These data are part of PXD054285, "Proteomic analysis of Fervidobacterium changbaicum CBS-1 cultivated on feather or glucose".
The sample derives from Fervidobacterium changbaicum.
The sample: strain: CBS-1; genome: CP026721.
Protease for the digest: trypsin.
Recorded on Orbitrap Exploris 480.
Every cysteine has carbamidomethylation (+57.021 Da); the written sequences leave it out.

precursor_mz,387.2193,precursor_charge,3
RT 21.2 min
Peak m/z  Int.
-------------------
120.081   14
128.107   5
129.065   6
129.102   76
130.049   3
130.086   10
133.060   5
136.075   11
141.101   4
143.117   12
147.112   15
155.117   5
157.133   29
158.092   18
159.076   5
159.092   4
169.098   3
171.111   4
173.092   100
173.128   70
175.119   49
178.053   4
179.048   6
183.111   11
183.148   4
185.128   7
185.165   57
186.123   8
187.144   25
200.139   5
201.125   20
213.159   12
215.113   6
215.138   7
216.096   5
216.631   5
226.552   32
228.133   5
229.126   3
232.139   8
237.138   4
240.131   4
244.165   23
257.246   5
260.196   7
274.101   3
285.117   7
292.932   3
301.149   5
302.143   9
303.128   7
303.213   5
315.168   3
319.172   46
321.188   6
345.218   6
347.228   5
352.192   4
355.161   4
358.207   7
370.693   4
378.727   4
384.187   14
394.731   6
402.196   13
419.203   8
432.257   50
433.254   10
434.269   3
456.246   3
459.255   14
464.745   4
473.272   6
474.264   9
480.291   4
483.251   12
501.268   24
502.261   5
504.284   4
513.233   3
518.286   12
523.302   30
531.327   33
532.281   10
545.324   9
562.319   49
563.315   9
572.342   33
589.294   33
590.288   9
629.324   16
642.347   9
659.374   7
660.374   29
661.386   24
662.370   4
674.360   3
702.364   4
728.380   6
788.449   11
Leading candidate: KGDTVQVISGR
Assignment confidence: 0.99
Close rivals: none
Calculated monoisotopic mass: 1158.6357 Da
Error: +0.3 ppm
Backbone bonds with an ion: 9 of 10
Source protein: Large ribosomal subunit protein uL24 (rplX, A0ABX5QRT7)
Organism: Fervidobacterium changbaicum
Precursor neutral mass: 1158.636 Da
Order taken from the database: K1-G2
Fragment ions:
- 158.092: y1-NH3
- 169.098: b2-NH3
- 175.119: y1
- 186.123: b2
- 215.113: y2-NH3
- 216.631: y4++
- 232.139: y2
- 274.101: GDT internal
- 301.149: b3
- 302.143: y3-NH3
- 315.168: b6++
- 319.172: y3
- 321.188: y6-H2O++
- 384.187: b4-H2O
- 402.196: b4
- 432.257: y4
- 456.246: b9-NH3++
- 473.272: a5
- 483.251: b5-H2O
- 501.268: b5
- 531.327: y5
- 629.324: b6
- 642.347: y6-NH3
- 659.374: y6
- 728.380: b7